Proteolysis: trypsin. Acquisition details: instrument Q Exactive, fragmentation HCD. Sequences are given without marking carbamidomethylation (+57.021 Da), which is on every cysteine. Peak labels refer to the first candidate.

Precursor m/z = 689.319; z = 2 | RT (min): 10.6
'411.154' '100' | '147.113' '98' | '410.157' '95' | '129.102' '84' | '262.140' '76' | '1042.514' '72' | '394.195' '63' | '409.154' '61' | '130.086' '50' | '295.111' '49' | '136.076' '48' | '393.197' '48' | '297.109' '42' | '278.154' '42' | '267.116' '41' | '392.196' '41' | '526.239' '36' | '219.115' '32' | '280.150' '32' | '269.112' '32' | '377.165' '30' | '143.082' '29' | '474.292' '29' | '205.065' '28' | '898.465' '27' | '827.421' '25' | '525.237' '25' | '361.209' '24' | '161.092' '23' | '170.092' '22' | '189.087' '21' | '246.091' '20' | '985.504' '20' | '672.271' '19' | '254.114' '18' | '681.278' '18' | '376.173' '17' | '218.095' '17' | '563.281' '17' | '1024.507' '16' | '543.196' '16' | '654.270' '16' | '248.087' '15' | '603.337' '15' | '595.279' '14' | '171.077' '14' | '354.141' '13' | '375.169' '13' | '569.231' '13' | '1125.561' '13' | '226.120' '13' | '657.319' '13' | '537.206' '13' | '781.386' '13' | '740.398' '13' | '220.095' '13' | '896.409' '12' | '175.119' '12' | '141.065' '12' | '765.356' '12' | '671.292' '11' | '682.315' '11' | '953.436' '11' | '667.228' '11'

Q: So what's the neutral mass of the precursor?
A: Subtract 1.00728 from the m/z and multiply the result by 2: 1376.623 Da.

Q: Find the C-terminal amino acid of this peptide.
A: Lysine, i.e. K.

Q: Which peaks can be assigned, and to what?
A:
147.113,y1 +K
262.140,y2 +D
361.209,y3 +V
474.292,y4 +L
603.337,y5 +E
740.398,y6 +H
827.421,y7 +S
898.465,y8 +A
985.504,y9 +S
1042.514,y10 +G
595.279,y11++ +M(+15.99)
189.087,b2 +ST
129.102,y1-H2O
130.086,y1-NH3
1024.507,y10-H2O
1125.561,y11-CH4SO
563.281,y11-CH4SO++
171.077,b2-H2O
953.436,b10-CH4SO
161.092,a2
657.319,p-CH4SO++
354.141,int SHE

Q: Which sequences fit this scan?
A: STM(+15.99)GSASHELVDK (confidence 0.99)

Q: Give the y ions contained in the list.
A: y1, y2, y3, y4, y5, y6, y7, y8, y9, y10 and y11.

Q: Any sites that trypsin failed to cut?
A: The peptide contains none.

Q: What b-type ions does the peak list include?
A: b2.

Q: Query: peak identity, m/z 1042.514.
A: The ion y10 accounts for m/z 1042.514: the last 10 residues (GSASHELVDK), charge 1+.